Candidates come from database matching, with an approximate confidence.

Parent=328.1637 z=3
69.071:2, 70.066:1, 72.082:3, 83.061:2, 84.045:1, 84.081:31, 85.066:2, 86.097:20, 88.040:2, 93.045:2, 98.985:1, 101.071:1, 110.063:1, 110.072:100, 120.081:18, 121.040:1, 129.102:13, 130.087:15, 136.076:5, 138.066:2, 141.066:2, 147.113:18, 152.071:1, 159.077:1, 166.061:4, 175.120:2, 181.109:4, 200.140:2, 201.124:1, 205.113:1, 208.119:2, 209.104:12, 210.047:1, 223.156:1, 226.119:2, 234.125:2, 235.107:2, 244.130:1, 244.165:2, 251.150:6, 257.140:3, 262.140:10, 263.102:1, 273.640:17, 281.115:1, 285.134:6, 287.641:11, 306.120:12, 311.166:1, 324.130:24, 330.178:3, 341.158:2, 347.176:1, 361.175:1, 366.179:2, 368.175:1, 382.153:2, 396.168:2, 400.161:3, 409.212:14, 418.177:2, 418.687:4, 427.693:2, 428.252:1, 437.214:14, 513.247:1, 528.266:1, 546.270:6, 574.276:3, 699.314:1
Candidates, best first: {"HADIHFDK": "near certain, 99%"}
Modifications: none
Calculated mass: 981.4668 Da
Precursor error: +2.5 ppm
Protein's organism: Caenorhabditis elegans
Precursor neutral mass: 981.469 Da
Peak identities: 110.072 [imm H], 84.081 [imm K-NH3], 324.130 [b3+], 86.097 [imm L/I], 147.113 [y1+], 120.081 [imm F], 273.640 [y4++], 130.087 [y1-NH3+], 409.212 [y3+], 437.214 [b4+], 129.102 [y1-H2O+], 306.120 [b3-H2O+], 209.104 [b2+], 287.641 [b5++], 262.140 [y2+], 285.134 [int. HF], 251.150 [int. IH], 546.270 [y4+], 181.109 [a2+], 418.687 [b7++], 330.178 [y5++], 257.140 [int. HF-CO], 400.161 [int. HFD], 574.276 [b5+], 88.040 [imm D], 235.107 [int. FD-CO], 366.179 [int. DIH], 263.102 [int. FD], 223.156 [int. IH-CO], 244.130 [y2-H2O+], 513.247 [int. DIHF], 361.175 [b6++]

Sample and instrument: The study covers Caenorhabditis elegans and Homo sapiens. Digestion of the proteins employed trypsin. Instrument used: Q Exactive HF. Fragmentation used: HCD.